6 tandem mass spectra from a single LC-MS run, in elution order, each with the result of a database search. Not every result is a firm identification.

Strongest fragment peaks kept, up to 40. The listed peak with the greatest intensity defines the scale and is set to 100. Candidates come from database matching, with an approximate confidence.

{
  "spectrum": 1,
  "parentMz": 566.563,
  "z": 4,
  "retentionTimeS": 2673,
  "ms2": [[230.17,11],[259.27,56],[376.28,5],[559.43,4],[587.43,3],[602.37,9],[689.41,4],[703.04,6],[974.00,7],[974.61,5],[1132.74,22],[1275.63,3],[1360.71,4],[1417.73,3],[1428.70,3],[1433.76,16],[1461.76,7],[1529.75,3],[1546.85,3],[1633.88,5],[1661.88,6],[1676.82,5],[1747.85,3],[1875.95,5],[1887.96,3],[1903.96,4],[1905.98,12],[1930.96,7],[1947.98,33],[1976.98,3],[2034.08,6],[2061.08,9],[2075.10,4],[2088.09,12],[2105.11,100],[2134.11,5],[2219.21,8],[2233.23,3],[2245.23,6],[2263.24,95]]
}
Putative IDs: no peptide assigned

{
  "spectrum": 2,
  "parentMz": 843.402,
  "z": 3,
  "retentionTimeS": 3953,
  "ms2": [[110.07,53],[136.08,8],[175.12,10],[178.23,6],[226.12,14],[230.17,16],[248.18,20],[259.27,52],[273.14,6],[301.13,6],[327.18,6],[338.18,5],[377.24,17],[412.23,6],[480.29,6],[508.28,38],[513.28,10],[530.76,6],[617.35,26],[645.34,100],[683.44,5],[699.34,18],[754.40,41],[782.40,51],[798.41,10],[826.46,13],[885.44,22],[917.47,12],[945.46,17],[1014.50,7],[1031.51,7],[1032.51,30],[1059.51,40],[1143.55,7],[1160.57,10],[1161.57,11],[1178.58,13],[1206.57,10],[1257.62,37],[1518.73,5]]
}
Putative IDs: {"[TMT6plex]-FMHHYNFPQFSVGETGPM[Oxidation]R as its M+1 isotope": "strong, 85%"}
Chemical formula: C112[13C]4H164N29[15N]O30S2 | Theoretical neutral mass: 2526.1776 Da | Taxon: Bacillus subtilis | Order not fixed by the main ion series: P8-M18
Fragment ions:
110.07 → imm H
136.08 → imm Y
175.12 → y(1)
226.12 → PQ internal
230.17 → whole tag
273.14 → HY-CO internal
301.13 → HY internal
377.24 → b(1)
412.23 → y(4)-CH4SO
480.29 → a(2)
508.28 → b(2)
513.28 → y(5)-CH4SO
617.35 → a(3)
645.34 → b(3)
699.34 → y(7)-CH4SO
754.40 → a(4)
782.40 → b(4)
798.41 → y(8)-CH4SO
885.44 → y(9)-CH4SO
917.47 → a(5)
945.46 → b(5)
1031.51 → a(6)
1032.51 → y(10)-CH4SO
1059.51 → b(6)
1160.57 → y(11)-CH4SO
1161.57 → y(11)-CH4SO+i
1178.58 → a(7)
1206.57 → b(7)
1257.62 → y(12)-CH4SO
1518.73 → y(14)-CH4SO

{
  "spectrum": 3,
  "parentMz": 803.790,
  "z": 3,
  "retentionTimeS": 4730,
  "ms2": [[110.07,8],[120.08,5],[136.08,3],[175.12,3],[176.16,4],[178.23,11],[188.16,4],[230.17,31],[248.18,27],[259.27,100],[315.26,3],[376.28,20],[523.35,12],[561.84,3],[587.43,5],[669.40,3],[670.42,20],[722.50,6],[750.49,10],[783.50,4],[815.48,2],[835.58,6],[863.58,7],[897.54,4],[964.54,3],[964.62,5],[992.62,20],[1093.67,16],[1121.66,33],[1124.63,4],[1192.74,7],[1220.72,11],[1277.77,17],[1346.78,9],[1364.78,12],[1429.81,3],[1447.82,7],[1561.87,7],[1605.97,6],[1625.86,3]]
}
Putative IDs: {"[TMT6plex]-K[TMT6plex]YIEEVGSM[Oxidation]NIFFK[TMT6plex] as its M+1 isotope": "very strong, 99%"}
Chemical formula: C104[13C]12H181N20[15N]3O29S | Theoretical neutral mass: 2407.3430 Da | Taxon: Bacillus subtilis | Order not fixed by the main ion series: G7-S8
Fragment ions:
120.08 → imm F
136.08 → imm Y
230.17 → whole tag
376.28 → y(1)
523.35 → y(2)
587.43 → b(1)
670.42 → y(3)
722.50 → a(2)
750.49 → b(2)
783.50 → y(4)
835.58 → a(3)
863.58 → b(3)
897.54 → y(5)
964.62 → a(4)
992.62 → b(4)
1093.67 → a(5)
1121.66 → b(5)
1124.63 → y(8)-CH4SO
1192.74 → a(6)
1220.72 → b(6)
1346.78 → b(8)-H2O
1364.78 → b(8)
1447.82 → b(9)-CH4SO
1561.87 → b(10)-CH4SO
1625.86 → b(10)

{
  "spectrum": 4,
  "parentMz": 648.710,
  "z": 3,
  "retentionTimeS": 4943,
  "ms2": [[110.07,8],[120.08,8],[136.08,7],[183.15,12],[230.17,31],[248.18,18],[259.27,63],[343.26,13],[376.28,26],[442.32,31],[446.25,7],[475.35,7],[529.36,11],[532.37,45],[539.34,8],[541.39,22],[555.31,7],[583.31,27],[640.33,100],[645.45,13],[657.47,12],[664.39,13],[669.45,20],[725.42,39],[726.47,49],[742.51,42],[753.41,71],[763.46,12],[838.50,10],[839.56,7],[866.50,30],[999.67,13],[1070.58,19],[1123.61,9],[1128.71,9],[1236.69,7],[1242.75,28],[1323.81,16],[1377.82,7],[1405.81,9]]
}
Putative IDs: {"[TMT6plex]-SEHGLLFGMPIGVK[TMT6plex] as its M+1 isotope": "very strong, 99%"}
Chemical formula: C84[13C]8H149N19[15N]2O22S | Theoretical neutral mass: 1942.1116 Da | Taxon: Bacillus subtilis | Order not fixed by the main ion series: S1-E2, F7-G8
Fragment ions:
110.07 → imm H
120.08 → imm F
230.17 → whole tag
376.28 → y(1)
446.25 → b(2)
475.35 → y(2)
532.37 → y(3)
555.31 → a(3)
583.31 → b(3)
640.33 → b(4)
645.45 → y(4)
725.42 → a(5)
742.51 → y(5)
753.41 → b(5)
838.50 → a(6)
866.50 → b(6)
1070.58 → b(8)

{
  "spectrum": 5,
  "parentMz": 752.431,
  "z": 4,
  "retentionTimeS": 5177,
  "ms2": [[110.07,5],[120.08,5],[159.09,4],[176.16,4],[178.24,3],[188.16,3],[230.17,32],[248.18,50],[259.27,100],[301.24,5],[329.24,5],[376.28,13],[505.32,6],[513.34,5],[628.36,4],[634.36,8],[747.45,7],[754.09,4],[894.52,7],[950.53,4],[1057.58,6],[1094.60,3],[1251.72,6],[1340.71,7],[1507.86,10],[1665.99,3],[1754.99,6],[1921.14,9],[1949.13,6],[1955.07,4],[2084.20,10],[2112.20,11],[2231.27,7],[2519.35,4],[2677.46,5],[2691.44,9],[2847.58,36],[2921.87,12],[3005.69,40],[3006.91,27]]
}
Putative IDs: {"[TMT6plex]-VWTYK[TMT6plex]DGK[TMT6plex]PWYFLEEK[TMT6plex] as its M+1 isotope": "very strong, 99%"}
Chemical formula: C135[13C]16H221N25[15N]4O34 | Theoretical neutral mass: 3004.6874 Da | Taxon: Bacillus subtilis | Order not fixed by the main ion series: W2-D6, G7-K8, P9-W10
Fragment ions:
120.08 → imm F
159.09 → imm W
230.17 → whole tag
301.24 → a(1)
329.24 → b(1)
376.28 → y(1)
505.32 → y(2)
634.36 → y(3)
747.45 → y(4)
894.52 → y(5)
1057.58 → y(6)
1251.72 → b(6)
1340.71 → y(8)
1665.99 → b(8)
1754.99 → y(10)
1921.14 → a(10)
1949.13 → b(10)
2084.20 → a(11)
2112.20 → b(11)
2677.46 → y(15)
3005.69 → precursor

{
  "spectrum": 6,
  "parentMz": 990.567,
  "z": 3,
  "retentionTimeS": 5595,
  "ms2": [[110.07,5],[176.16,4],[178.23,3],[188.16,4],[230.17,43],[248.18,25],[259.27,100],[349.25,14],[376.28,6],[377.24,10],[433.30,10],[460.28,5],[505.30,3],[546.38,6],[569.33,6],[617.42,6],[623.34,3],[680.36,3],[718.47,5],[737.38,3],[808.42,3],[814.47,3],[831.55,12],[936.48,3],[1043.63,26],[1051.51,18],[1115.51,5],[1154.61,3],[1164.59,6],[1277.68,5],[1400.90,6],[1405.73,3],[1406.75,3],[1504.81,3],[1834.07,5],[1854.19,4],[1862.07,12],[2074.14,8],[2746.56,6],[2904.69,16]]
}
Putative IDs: {"[TMT6plex]-FM[Oxidation]YGGAQDLLQVK[TMT6plex]PDLTALGK[TMT6plex] as its M+1 isotope": "very strong, 99%"}
Chemical formula: C127[13C]12H225N28[15N]3O37S | Theoretical neutral mass: 2967.6712 Da | Taxon: Bacillus subtilis | Order not fixed by the main ion series: M2-D8, L9-V12, P14-D15
Fragment ions:
230.17 → whole tag
349.25 → a(1)
376.28 → y(1)
377.24 → b(1)
433.30 → y(2)
460.28 → b(2)-CH4SO
546.38 → y(3)
617.42 → y(4)
623.34 → b(3)-CH4SO
680.36 → b(4)-CH4SO
718.47 → y(5)
737.38 → b(5)-CH4SO
808.42 → b(6)-CH4SO
831.55 → y(6)
936.48 → b(7)-CH4SO
1043.63 → y(8)
1051.51 → b(8)-CH4SO
1115.51 → b(8)
1164.59 → b(9)-CH4SO
1277.68 → b(10)-CH4SO
1400.90 → y(9)
1405.73 → b(11)-CH4SO
1406.75 → b(11)-CH4SO+i
1504.81 → b(12)-CH4SO
1854.19 → y(13)
1862.07 → b(13)-CH4SO
2074.14 → b(15)-CH4SO

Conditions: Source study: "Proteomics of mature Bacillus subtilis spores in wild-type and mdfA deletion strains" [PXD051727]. Organism of origin: Bacillus subtilis PY79. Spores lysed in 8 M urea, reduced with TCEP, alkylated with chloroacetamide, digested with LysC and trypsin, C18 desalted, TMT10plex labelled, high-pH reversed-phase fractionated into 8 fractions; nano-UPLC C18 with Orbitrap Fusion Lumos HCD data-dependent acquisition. Conditions of this sample: strain: PY79; material: mature spores; extract: high pH reversed-phase peptide fraction; fraction: 7. For digestion, trypsin was used.